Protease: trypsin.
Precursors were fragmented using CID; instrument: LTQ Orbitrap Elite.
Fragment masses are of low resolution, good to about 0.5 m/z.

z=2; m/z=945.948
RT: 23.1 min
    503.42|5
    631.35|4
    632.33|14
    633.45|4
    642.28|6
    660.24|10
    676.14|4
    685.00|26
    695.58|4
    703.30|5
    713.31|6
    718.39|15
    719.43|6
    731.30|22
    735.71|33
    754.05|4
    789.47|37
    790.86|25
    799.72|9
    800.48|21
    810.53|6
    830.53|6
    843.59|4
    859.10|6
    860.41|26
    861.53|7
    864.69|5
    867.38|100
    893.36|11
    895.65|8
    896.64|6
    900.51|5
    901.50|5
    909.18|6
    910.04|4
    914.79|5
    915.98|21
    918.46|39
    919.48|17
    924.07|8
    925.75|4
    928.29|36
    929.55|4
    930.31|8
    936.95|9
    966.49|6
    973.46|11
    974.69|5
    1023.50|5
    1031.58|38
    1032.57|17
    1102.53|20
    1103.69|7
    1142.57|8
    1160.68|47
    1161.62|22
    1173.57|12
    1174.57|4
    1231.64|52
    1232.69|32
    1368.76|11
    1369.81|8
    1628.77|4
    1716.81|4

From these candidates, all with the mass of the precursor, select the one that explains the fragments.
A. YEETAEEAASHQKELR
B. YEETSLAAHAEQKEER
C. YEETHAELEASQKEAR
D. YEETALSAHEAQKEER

Candidate C. b and y ions matched to peaks: 8 for A, 7 for B, 21 for C and 7 for D.

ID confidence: 0.99
Assigned peaks: y4 = 503.42 | y5 = 631.35 | a5 = 632.33 | b5-H2O = 642.28 | b5 = 660.24 | y12++ = 685.00 | a6 = 703.30 | b6-H2O = 713.31 | y6 = 718.39 | y6 isotope = 719.43 | b6 = 731.30 | y13++ = 735.71 | y7 = 789.47 | b7 = 860.41 | b7 isotope = 861.53 | y15++ = 864.69 | y8-H2O = 900.51 | y8-NH3 = 901.50 | y8 = 918.46 | y8 isotope = 919.48 | precursor-H2O++ = 936.95 | b8 = 973.46 | y9 = 1031.58 | y9 isotope = 1032.57 | b9 = 1102.53 | b9 isotope = 1103.69 | y10-H2O = 1142.57 | y10 = 1160.68 | y10 isotope = 1161.62 | b10 = 1173.57 | b10 isotope = 1174.57 | y11 = 1231.64 | y11 isotope = 1232.69 | y12 = 1368.76 | y12 isotope = 1369.81 | b14-NH3 = 1628.77 | b15 = 1716.81